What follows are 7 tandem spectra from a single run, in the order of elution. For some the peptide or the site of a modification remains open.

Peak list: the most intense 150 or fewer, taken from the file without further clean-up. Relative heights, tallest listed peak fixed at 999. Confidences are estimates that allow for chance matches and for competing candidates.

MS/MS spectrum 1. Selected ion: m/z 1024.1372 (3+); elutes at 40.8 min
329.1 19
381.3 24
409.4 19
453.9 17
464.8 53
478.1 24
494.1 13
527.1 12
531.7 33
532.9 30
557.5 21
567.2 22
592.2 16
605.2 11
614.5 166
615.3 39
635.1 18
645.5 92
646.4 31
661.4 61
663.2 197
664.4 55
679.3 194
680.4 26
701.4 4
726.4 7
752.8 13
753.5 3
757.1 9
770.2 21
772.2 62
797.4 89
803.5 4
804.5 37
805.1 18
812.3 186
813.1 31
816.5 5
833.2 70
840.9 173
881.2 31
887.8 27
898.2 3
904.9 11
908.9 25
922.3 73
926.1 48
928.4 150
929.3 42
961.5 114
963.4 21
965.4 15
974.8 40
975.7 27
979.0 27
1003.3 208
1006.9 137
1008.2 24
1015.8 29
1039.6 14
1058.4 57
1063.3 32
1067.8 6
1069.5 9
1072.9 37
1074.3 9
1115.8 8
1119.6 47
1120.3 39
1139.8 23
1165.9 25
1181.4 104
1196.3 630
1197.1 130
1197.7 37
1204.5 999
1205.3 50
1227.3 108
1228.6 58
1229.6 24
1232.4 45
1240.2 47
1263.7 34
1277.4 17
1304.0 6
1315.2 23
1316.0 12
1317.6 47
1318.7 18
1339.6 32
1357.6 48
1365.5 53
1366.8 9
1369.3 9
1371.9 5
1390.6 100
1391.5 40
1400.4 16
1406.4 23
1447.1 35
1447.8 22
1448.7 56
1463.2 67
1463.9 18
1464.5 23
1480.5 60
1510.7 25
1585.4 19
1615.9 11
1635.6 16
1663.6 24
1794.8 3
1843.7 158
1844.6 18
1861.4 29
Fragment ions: y10 (928.4), y13 +P(+15.99)GE (1227.3), y13²⁺ (614.5), y14²⁺ +E (679.3), y17²⁺ +PP(+15.99)G (812.3), y18²⁺ +G (840.9), y21²⁺ +GFQ (1006.9), y25²⁺ (1204.5), y29²⁺ (1365.5), b8 (663.2), b10 +P(+15.99)G (833.2), b12 +PQ (1058.4), b15 +GFQ (1390.6), b20 (1843.7), b20²⁺ (922.3), b32²⁺ (1448.7), y18-NH3 (1663.6), b8 isotope (664.4), y10 isotope (929.3), b15 isotope (1391.5), b20 isotope (1844.6)
Interpretation: GLP(+15.99)GPPGAP(+15.99)GPQGFQGPP(+15.99)GEP(+15.99)GEP(+15.99)GGSGPMGPR [possible, 55%]; GLP(+15.99)GPPGAP(+15.99)GPQGFQGP(+15.99)PGEP(+15.99)GEP(+15.99)GGSGPMGPR [unlikely, 15%]
The site of the modification is ambiguous.

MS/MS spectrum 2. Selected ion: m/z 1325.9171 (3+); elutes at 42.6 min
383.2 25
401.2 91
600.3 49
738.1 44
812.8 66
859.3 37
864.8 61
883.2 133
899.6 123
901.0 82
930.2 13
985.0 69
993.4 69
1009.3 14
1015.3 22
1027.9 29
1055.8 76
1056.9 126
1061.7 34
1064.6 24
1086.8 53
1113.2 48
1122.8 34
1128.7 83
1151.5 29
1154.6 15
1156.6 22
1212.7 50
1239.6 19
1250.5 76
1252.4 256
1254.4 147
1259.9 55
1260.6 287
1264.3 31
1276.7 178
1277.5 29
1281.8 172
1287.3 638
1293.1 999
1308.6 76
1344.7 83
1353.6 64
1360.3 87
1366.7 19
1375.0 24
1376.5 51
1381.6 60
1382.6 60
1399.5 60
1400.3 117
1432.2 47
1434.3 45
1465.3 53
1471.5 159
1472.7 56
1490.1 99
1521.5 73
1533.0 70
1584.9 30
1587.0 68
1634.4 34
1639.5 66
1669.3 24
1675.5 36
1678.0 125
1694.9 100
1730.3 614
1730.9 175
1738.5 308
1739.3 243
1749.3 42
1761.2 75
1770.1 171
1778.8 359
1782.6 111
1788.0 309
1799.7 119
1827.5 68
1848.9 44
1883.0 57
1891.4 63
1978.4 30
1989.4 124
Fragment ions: y3 +PER (401.2), y10 (1128.7), y13 +QSQ (1471.5), y16 +SQI (1799.7), y18²⁺ +SV (993.4), y20²⁺ +AA (1064.6), b18 (1989.4), b23²⁺ (1252.4), b25²⁺ +QS (1360.3), b31²⁺ (1694.9), b32²⁺ +S (1738.5), b33²⁺ +V (1788.0), y3-H2O (383.2), y16-NH3 (1782.6), b12-H3PO4 (1239.6), b15-H3PO4 (1634.4), b21-H2O²⁺ (1122.8), b26-H3PO4²⁺ (1375.0), b28-H3PO4²⁺ (1490.1), b29-H3PO4²⁺ (1533.0), b33-H2O²⁺ (1778.8), y23-NH3²⁺ or y23-H2O²⁺ (1254.4), p-H3PO4³⁺ (1293.1), y13 isotope (1472.7)
Interpretation: KQQGLDDAEQGS(+79.97)LS(+79.97)DDAASVSQIQSQTQSPQSVPER with an M+1 precursor [possible, 45%]; KQQGLDDAEQGSLS(+79.97)DDAAS(+79.97)VSQIQSQTQSPQSVPER with an M+1 precursor [unlikely, 15%]; KQQGLDDAEQGS(+79.97)LSDDAAS(+79.97)VSQIQSQTQSPQSVPER with an M+1 precursor [unlikely, 10%]; KQQGLDDAEQGS(+79.97)LS(+79.97)DDAASVSQIQSQ(+0.98)TQSPQSVPER [unlikely, 5%]

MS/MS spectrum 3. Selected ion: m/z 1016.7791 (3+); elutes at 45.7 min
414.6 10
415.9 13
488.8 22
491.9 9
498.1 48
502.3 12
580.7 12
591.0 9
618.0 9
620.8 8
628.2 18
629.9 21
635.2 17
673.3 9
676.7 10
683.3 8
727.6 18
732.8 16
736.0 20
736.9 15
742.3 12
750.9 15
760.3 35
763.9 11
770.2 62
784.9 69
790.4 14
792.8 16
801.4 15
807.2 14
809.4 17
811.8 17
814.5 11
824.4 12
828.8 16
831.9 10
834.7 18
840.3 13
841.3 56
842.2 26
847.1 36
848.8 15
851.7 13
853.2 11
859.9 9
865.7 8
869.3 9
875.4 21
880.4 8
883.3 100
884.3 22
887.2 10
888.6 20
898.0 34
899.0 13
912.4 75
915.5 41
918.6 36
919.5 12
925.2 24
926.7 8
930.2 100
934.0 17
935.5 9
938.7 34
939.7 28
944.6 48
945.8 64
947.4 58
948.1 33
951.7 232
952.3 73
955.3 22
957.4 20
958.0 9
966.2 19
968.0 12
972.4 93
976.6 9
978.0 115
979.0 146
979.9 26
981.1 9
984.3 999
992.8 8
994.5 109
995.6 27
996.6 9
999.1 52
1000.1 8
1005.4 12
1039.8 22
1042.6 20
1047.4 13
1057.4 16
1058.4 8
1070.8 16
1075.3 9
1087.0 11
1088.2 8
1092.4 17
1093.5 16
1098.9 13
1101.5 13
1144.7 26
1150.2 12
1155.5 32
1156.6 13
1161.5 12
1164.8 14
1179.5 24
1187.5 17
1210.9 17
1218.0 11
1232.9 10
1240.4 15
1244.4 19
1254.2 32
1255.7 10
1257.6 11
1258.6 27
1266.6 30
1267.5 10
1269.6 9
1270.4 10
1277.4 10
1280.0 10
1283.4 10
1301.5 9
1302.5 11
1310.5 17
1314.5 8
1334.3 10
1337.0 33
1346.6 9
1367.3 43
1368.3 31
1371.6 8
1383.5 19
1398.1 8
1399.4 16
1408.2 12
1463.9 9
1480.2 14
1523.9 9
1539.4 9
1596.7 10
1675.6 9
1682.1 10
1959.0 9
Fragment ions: y10 (1155.5), y15²⁺ (847.1), y17²⁺ +PS(+79.97) (979.0), b13²⁺ (784.9), b14²⁺ +I (841.3), b15²⁺ +I (898.0), b16²⁺ +V (947.4), b9-H3PO4 (994.5), b9-H3PO4²⁺ (498.1), b11-H3PO4 (1258.6), b11-H3PO4²⁺ (629.9), y17-H3PO4²⁺ or y16²⁺ (930.2), p-H3PO4³⁺ (984.3), b9-H3PO4 isotope (995.6)
Interpretation: SEPDRGRLT(+79.97)PS(+79.97)PDIIVLSDNEASS(+79.97)PR [unlikely, 35%]; SEPDRGRLT(+79.97)PS(+79.97)PDIIVLS(+79.97)DNEASSPR [unlikely, 20%]; S(+79.97)EPDRGRLTPS(+79.97)PDIIVLSDNEASS(+79.97)PR [unlikely, 15%]; SEPDRGRLT(+79.97)PS(+79.97)PDIIVLSDNEAS(+79.97)SPR [unlikely, 10%]
The site of the modification is ambiguous.

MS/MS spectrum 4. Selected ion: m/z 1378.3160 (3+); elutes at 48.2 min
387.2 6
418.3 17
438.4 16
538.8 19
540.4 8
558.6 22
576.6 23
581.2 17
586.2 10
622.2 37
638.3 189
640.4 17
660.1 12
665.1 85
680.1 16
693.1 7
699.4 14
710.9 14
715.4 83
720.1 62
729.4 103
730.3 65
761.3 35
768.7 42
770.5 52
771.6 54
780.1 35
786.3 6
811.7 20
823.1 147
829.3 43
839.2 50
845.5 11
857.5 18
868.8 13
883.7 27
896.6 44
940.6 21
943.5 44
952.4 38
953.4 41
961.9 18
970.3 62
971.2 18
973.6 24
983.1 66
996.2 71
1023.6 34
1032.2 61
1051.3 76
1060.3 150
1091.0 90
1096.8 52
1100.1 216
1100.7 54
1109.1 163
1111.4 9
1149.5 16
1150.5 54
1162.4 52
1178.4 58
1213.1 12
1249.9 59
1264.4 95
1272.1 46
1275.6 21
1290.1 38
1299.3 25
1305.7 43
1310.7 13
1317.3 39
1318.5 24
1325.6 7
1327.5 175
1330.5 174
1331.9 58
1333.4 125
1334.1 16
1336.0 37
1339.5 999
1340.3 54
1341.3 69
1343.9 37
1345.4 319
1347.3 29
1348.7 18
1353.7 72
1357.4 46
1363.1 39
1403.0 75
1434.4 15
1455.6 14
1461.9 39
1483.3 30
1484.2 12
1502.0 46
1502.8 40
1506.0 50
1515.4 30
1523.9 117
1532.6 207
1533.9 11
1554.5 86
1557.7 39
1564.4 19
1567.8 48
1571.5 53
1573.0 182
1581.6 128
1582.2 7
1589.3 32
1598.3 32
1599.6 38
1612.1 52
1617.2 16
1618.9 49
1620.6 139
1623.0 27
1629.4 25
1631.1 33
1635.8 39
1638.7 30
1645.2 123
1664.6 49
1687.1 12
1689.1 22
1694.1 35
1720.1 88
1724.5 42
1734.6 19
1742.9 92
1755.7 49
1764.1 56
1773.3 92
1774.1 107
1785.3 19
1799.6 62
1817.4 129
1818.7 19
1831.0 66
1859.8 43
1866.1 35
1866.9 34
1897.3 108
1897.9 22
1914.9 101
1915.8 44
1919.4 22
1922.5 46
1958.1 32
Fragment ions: y11 (1275.6), y11²⁺ (638.3), y13 +TT(+79.97) (1557.7), y14²⁺ +S (823.1), y18²⁺ (1032.2), y20²⁺ +PG (1109.1), y23²⁺ +C(+57.02)TT(+79.97) (1330.5), y27²⁺ (1581.6), y31²⁺ (1773.3), y32²⁺ +D (1831.0), b8 (729.4), b32²⁺ (1720.1), y18-H3PO4²⁺ (983.1), y20-H2O²⁺ (1100.1), y27-H2O²⁺ (1573.0), y28-H3PO4²⁺ (1589.3), y31-H3PO4²⁺ (1724.5), b18-H3PO4 (1914.9), y20-H3PO4²⁺ or y19²⁺ (1060.3), p-H3PO4³⁺ (1345.4)
Interpretation: TVAISDAAQLPQDYC(+57.02)TT(+79.97)PGGTLFSTT(+79.97)PGGTRIIYDRK with an M+1 precursor [possible, 50%]; TVAISDAAQLPQDYC(+57.02)TT(+79.97)PGGTLFS(+79.97)TTPGGTRIIYDRK with an M+1 precursor [unlikely, 15%]; TVAISDAAQLPQDYC(+57.02)TT(+79.97)PGGTLFST(+79.97)TPGGTRIIYDRK with an M+1 precursor [unlikely, 10%]; TVAISDAAQLPQDY(+79.97)C(+57.02)TTPGGTLFSTT(+79.97)PGGTRIIYDRK with an M+1 precursor [unlikely, 5%]
The site of the modification is ambiguous.

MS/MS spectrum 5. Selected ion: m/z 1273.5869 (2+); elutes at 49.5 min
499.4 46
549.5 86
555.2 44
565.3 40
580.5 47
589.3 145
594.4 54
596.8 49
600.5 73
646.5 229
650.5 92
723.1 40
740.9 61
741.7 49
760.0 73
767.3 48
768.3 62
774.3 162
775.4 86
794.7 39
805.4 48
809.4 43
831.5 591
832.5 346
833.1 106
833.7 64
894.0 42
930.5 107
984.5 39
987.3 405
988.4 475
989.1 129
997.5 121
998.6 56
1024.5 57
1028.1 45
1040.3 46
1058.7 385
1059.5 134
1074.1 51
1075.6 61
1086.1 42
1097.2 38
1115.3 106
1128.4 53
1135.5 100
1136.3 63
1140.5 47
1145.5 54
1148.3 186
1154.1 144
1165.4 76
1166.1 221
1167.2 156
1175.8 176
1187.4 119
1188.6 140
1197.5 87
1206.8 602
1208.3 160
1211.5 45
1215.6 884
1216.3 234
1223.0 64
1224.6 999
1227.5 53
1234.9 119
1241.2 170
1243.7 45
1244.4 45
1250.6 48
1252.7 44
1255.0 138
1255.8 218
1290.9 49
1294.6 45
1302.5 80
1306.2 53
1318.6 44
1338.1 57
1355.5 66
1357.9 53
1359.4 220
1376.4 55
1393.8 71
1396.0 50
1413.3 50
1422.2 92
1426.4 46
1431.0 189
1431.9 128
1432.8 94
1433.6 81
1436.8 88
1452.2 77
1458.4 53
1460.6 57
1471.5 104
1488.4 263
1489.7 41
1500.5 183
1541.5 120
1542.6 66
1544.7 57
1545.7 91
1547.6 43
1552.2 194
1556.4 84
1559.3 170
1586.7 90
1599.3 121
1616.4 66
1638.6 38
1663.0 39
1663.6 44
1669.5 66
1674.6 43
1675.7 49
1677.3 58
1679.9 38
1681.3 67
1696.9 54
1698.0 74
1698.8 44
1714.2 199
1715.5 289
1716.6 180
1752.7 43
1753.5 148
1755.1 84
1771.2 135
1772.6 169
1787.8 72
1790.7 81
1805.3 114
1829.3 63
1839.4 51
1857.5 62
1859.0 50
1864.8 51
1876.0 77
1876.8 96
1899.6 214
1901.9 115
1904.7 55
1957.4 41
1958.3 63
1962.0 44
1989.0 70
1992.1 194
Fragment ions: y6 (589.3), y9 +GAG (774.3), y10 +G (831.5), y11 +V (930.5), y12 +G (987.3), y13 +A (1058.7), y14 +E (1187.4), y15 +D (1302.5), y17 +LE (1544.7), y18 +M (1675.7), b10 (1115.3), b11 +E (1244.4), b12 +D (1359.4), b13 +E (1488.4), b15 +AG (1616.4), b16 +V (1715.5), b17 +G (1772.6), b11-NH3 (1227.5), b13-NH3 (1471.5), b14-H2O (1541.5), y9 isotope (775.4), y10 isotope (832.5), y13 isotope (1059.5), b16 isotope (1716.6)
Interpretation: LQ(+0.98)EALDAEMLEDEAGVGGAGPGGAC(+57.02)K [possible, 50%]

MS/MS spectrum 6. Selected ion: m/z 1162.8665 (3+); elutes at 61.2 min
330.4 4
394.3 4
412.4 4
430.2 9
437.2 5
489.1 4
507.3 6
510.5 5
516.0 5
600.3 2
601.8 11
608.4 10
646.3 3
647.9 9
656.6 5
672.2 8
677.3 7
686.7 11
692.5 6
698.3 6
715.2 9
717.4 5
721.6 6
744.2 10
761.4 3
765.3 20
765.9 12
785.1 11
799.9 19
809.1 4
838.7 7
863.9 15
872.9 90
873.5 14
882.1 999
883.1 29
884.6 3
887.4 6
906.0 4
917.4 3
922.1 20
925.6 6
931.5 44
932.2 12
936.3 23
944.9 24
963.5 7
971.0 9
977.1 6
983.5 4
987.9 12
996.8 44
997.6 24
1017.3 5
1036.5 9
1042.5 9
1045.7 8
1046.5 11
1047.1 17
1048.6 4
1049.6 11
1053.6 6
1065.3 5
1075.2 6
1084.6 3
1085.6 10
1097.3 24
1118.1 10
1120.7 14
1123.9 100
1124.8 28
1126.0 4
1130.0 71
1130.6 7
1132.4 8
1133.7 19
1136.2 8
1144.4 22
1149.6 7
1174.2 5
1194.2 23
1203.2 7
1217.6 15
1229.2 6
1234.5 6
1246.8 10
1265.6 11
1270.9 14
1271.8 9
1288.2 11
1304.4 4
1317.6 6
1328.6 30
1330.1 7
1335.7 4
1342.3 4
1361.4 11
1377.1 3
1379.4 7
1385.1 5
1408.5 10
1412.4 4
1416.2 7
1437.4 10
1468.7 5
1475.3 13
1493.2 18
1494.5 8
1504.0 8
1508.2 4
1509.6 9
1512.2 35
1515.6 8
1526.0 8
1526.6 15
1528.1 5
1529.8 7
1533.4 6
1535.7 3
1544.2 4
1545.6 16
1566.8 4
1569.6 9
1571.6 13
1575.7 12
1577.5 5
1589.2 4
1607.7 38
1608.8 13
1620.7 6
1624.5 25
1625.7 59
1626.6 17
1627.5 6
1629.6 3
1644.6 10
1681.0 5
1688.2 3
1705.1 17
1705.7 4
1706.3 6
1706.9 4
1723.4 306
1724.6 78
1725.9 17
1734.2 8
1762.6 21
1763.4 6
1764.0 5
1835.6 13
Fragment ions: y16 (1762.6), y16²⁺ (882.1), y17²⁺ +V (931.5), y18²⁺ +M (996.8), y24²⁺ (1328.6), y27²⁺ +S(+79.97)SL (1512.2), b8 (944.9), b14 (1624.5), b15 +V (1723.4), y16-H2O²⁺ (872.9), b15-H3PO4 (1625.7), p-H3PO4³⁺ (1130.0), b15-H3PO4 isotope (1626.6), b15 isotope (1724.6)
Interpretation: AHSS(+79.97)S(+79.97)SLDSQSFVMVPPTDEVAQNLHTLISK with an M+1 precursor [unlikely, 15%]; AHS(+79.97)SS(+79.97)SLDSQSFVMVPPTDEVAQNLHTLISK with an M+1 precursor [unlikely, 15%]; AHSS(+79.97)SS(+79.97)LDSQSFVMVPPTDEVAQNLHTLISK with an M+1 precursor [unlikely, 15%]; AHS(+79.97)SSS(+79.97)LDSQSFVMVPPTDEVAQNLHTLISK with an M+1 precursor [unlikely, 15%]
The site of the modification is ambiguous.

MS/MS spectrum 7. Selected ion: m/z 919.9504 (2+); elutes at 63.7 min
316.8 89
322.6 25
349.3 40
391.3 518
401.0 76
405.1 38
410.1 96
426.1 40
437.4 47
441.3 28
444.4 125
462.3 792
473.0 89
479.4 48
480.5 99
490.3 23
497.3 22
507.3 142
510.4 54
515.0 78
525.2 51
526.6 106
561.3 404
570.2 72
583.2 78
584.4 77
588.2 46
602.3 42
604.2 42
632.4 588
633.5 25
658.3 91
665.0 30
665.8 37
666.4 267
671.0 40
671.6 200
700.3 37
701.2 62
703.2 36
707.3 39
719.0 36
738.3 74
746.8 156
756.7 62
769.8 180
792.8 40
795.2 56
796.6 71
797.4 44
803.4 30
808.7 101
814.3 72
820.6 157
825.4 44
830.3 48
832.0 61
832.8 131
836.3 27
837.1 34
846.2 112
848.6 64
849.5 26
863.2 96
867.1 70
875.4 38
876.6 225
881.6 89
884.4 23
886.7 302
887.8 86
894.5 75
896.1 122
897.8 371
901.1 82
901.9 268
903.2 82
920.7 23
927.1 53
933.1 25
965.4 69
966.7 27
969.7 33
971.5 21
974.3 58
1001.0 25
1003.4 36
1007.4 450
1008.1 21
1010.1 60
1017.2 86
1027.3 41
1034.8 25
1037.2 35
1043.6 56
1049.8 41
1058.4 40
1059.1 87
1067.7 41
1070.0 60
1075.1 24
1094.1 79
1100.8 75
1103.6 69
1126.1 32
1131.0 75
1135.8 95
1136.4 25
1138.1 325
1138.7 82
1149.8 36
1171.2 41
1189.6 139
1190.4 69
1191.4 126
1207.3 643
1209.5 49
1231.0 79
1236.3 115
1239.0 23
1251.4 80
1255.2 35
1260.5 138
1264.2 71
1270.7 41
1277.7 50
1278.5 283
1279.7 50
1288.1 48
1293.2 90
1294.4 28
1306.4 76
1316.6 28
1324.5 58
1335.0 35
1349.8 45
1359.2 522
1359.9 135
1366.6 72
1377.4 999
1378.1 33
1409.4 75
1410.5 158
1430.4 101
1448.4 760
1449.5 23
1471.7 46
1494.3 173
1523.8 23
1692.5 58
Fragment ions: y3 +PFK (391.3), y4 +A (462.3), y5 +V (561.3), y6 +A (632.4), y8 +MI (876.6), y9 +M (1007.4), y10 +M (1138.1), y12 +DL (1366.6), b5 (473.0), b6 +D (588.2), b7 +L (701.2), b11 (1207.3), b12 +A (1278.5), b13 +V (1377.4), b14 +A (1448.4), b6-H2O (570.2), b8-H2O (814.3), b12-H2O (1260.5), y6 isotope (633.5), b14 isotope (1449.5)
Interpretation: ADGTQDLMMMIAVAPFK [confident, 99%]
Modifications: none | Monoisotopic mass: 1837.8776 Da | Error: +4.7 ppm | Source protein: Glutathione S-transferase A4 (Gsta4, P24472) | Position in protein: 96-112 | Peptide ends: one end was not made by the enzyme | Stretches of unproven order: A1-Q5, M10-I11, P15-K17

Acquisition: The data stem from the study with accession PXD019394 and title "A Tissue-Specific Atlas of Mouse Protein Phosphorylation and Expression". Organism: Mus musculus. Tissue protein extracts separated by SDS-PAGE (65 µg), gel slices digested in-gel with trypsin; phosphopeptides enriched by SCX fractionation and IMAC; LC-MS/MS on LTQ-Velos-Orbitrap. The sample: run type: fraction series; material: testis; extract: phosphopeptides, SCX-IMAC enrichment; fraction: 6. Digested with trypsin. The fragments were produced by CID. Fragment tolerance: 0.5 m/z.